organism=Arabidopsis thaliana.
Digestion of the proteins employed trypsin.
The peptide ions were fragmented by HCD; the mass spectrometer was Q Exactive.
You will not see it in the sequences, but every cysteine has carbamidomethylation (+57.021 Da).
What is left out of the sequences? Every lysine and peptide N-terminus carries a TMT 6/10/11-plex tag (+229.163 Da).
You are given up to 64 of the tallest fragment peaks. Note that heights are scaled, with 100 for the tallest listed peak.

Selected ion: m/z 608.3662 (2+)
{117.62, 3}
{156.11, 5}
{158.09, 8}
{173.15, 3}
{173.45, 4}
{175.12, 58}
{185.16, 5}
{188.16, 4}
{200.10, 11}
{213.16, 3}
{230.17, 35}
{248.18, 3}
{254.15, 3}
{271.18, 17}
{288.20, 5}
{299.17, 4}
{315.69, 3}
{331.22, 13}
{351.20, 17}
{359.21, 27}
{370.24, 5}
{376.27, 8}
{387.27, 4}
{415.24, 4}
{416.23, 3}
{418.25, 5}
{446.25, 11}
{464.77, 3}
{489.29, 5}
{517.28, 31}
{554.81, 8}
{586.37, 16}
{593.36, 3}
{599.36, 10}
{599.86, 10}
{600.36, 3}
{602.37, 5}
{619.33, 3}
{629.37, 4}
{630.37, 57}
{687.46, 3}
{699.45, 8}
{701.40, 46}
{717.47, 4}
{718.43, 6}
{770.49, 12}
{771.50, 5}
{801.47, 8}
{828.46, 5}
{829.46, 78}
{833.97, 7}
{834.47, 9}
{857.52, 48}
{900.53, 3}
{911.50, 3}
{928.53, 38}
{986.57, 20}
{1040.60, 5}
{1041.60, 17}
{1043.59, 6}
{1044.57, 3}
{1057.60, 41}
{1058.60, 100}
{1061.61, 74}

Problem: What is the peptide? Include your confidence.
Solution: ESAIAQVIR
How sure: 0.99

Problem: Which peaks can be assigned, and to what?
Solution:
y1-NH3: 158.09
y1: 175.12
internal VI-CO: 185.16
internal AQ: 200.10
internal VI: 213.16
cleaved tag: 230.17
y2-NH3: 271.18
y2: 288.20
internal AQV: 299.17
a1: 331.22
b1: 359.21
y3-NH3: 370.24
y3: 387.27
a2: 418.25
b2: 446.25
a3: 489.29
b3: 517.28
y5: 586.37
parent-H2O^2+: 599.36
parent-H2O^2+ iso1: 599.86
a4: 602.37
b4: 630.37
y6: 699.45
b5: 701.40
y7: 770.49
a6: 801.47
b6: 829.46
y8: 857.52
a7: 900.53
b7-NH3: 911.50
b7: 928.53